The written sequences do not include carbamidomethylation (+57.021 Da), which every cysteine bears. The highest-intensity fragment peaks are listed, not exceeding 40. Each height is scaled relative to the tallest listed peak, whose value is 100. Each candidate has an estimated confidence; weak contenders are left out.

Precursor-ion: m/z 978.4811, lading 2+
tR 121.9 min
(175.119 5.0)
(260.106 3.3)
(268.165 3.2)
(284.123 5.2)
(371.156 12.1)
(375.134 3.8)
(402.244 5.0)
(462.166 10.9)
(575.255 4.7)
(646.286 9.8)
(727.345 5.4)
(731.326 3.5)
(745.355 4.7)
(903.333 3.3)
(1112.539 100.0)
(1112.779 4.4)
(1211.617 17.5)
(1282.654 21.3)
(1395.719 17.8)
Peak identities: 175.119 y1 +R, 402.244 y3 +VQ, 1112.539 y9, 1211.617 y10 +V, 1282.654 y11 +A, 1395.719 y12 +L, 462.166 b4, 745.355 b7 +VLA, 284.123 b3-H2O, 727.345 b7-H2O, 260.106 internal CV, 268.165 internal AVP, 375.134 internal DCV
First choice: VSDCVLAVPSYFTDVQR
Confidence in the match: 90%
Formula: C86H134N22O28S
Calculated monoisotopic mass: 1954.9459 Da
Precursor error: +0.9 ppm
Matched intensity: 84%
Cleavages seen: 7 of 16
Source protein: Heat shock protein 110 (hsp-110, Q05036)
Location: 139-155
Organism: Caenorhabditis elegans
Neutral mass: 1954.948 Da
Order taken from the database: V1-C4, P9-D14, V15-Q16

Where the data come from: Species sampled: Caenorhabditis elegans. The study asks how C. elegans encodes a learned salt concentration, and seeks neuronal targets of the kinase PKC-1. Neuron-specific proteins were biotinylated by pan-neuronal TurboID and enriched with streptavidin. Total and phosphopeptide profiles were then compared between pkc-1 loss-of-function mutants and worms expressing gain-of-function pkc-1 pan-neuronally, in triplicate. Sample conditions: material: whole animals, neuronal proteins labelled by TurboID; genotype: pan-neuronal pkc-1(A160E) gain of function; pan-neuronal TurboID; time: young adult; extract: streptavidin-enriched proteins, total peptides. The digestion used trypsin. Instrument = Q Exactive HF; fragmentation = HCD.